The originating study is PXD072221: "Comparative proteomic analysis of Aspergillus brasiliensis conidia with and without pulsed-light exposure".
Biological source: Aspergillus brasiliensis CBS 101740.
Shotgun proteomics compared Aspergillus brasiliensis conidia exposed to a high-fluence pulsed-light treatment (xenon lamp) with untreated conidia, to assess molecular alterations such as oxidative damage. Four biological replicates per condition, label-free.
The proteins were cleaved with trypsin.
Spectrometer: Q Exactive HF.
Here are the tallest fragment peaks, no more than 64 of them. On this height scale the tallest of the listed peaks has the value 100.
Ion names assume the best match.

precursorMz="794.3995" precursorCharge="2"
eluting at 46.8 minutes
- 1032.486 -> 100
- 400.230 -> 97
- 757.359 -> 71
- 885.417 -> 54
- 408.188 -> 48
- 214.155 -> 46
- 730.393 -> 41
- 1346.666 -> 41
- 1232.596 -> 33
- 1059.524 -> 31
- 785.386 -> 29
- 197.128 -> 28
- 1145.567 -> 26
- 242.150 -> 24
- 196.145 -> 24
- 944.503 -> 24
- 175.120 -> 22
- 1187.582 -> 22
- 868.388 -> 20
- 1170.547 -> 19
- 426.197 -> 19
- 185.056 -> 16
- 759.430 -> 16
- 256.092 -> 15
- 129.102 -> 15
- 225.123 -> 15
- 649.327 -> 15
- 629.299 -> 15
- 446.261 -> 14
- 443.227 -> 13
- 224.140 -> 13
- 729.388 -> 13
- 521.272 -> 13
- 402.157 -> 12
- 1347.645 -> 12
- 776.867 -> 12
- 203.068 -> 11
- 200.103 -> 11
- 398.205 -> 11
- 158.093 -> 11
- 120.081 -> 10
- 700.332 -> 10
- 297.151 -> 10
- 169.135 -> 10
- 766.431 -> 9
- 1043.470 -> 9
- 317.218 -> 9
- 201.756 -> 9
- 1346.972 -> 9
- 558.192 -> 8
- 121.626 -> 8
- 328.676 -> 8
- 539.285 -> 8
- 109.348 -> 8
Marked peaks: 120.081 F immonium | 158.093 y1-NH3 | 175.120 y1 | 214.155 a2 | 224.140 b2-H2O | 225.123 b2-NH3 | 242.150 b2 | 400.230 y4 | 426.197 b4-NH3 | 443.227 b4 | 539.285 b5-NH3 | 629.299 y6 | 700.332 y7 | 757.359 y8 | 785.386 prec-H2O(2+) | 868.388 y9-NH3 | 885.417 y9 | 1032.486 y10 | 1145.567 y11 | 1170.547 b11-H2O | 1232.596 y12
Candidates: {"QLNSLFQGANDGPAR": "very strong, 99%"}
Calculated mass: 1586.7801 Da; Source protein: Catalase core domain-containing protein (ASPBRDRAFT_208500, A0A1L9UDN4); Residues: 24-38; Taxon: Aspergillus brasiliensis; Residues the ladder does not order: Q1-L2, N10-D11, G12-A14